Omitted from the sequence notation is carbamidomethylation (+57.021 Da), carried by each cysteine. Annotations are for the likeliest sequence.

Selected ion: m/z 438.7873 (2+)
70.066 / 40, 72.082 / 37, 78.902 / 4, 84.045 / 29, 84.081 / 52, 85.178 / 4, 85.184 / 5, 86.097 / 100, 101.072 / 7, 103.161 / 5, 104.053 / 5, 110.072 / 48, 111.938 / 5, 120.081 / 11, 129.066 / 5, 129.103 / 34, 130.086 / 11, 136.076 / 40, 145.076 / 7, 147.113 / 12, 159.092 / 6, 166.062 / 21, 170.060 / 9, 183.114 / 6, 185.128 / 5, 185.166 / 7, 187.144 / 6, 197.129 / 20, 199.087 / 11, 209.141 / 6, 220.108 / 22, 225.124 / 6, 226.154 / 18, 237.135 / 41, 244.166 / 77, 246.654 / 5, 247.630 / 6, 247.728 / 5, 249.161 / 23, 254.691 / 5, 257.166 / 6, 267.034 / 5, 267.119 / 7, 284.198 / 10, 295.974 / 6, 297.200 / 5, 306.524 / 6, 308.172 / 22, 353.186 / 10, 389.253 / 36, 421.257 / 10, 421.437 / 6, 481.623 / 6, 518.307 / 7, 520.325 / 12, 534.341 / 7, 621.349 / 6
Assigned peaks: 147.11 y1 +K, 244.17 y2 +P, 389.25 y7^2+, 237.14 b2 +VH, 308.17 b3 +A, 421.26 b4 +L, 520.33 b5 +V, 129.10 y1-H2O, 130.09 y1-NH3, 226.15 y2-H2O, 209.14 a2, 185.13 int. AL, 284.20 int. ALV, 70.07 imm(P), 72.08 imm(V), 84.08 imm(K-NH3), 86.10 imm(L/I), 110.07 imm(H)
Proposed sequence: VHALVIPK
Certainty: very strong, 99%
Monoisotopic mass: 875.5593 Da
Error: +0.9 ppm
Share of listed intensity explained: 61%
Backbone bonds with an ion: 7 of 7
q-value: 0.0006
Source protein: Uncharacterized HIT-like protein HP_0404 (HP_0404, P64382)
Location: 35-42
Precursor neutral mass: 875.560 Da
Order not fixed by the main ion series: none

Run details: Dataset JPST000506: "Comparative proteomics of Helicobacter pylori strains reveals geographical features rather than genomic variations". The sample: organism: Helicobacter pylori. Enzymatic digestion was performed using trypsin.